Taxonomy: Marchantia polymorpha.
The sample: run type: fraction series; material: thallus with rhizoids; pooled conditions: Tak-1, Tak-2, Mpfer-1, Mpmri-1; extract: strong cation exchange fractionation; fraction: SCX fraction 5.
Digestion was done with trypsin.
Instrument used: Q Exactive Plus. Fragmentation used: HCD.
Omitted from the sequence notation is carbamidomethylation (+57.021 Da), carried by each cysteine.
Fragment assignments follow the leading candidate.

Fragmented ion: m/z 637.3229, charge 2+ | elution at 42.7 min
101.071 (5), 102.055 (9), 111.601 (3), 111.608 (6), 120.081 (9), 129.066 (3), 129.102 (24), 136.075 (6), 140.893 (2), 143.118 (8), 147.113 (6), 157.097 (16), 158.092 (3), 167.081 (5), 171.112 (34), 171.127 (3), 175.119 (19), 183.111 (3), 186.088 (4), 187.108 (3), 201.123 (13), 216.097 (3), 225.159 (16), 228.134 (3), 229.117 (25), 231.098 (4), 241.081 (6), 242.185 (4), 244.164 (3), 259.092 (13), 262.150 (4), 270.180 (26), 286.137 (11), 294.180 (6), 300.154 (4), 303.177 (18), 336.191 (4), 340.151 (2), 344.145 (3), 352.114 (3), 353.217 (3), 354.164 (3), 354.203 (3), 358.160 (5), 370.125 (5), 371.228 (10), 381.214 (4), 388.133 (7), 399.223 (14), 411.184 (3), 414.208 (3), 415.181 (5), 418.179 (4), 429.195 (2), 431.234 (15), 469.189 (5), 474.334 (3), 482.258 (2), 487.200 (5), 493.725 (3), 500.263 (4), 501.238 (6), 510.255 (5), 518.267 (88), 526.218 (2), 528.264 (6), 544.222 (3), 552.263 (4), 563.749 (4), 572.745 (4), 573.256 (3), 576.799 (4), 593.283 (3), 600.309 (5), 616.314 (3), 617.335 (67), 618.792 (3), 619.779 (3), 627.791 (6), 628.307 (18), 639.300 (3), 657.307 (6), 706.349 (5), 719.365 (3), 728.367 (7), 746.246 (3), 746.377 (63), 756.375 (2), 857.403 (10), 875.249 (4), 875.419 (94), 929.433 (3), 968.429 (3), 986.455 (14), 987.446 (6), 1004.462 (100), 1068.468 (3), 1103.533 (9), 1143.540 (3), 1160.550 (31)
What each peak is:
y(1) +R	175.119
y(2) +Q	303.177
y(3) +Q	431.234
y(4) +S	518.267
y(5) +V	617.335
y(6) +E	746.377
y(7) +E	875.419
y(8) +E	1004.462
y(9) +V	1103.533
y(9)++	552.263
y(10) +G	1160.550
b(2) +LG	171.112
b(3) +V	270.180
b(4) +E	399.223
b(5) +E	528.264
b(6) +E	657.307
b(7) +V	756.375
y(1)-NH3	158.092
y(3)-NH3	414.208
y(4)-NH3	501.238
y(5)-NH3	600.309
y(6)-H2O	728.367
y(7)-H2O	857.403
y(8)-H2O	986.455
y(8)-H2O++	493.725
b(4)-H2O	381.214
b(5)-H2O	510.255
b(6)-H2O	639.300
a(2)	143.118
a(3)	242.185
a(4)	371.228
GV-CO internal	129.102
GV internal	157.097
VS internal	187.108
VE-CO internal	201.123
SQ internal	216.097
VE internal	229.117
EE-CO internal	231.098
EE-H2O internal	241.081
EE internal	259.092
GVE internal	286.137
VEE-H2O internal	340.151
VEE internal	358.160
EEE-H2O internal	370.125
EEE internal	388.133
GVEE internal	415.181
VEEE internal	487.200
Imm-Q	101.071
Imm-E	102.055
Matches:
* LGVEEEVSQQR, 99%
Mods: none | Formula: C52H88N16O21 | Calculated mass: 1272.6310 Da | Precursor error: +0.2 ppm | Share of listed intensity explained: 79% | Bond coverage: 10 of 10 | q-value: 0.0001 | Observed mass: 1272.631 Da | Order taken from the database: none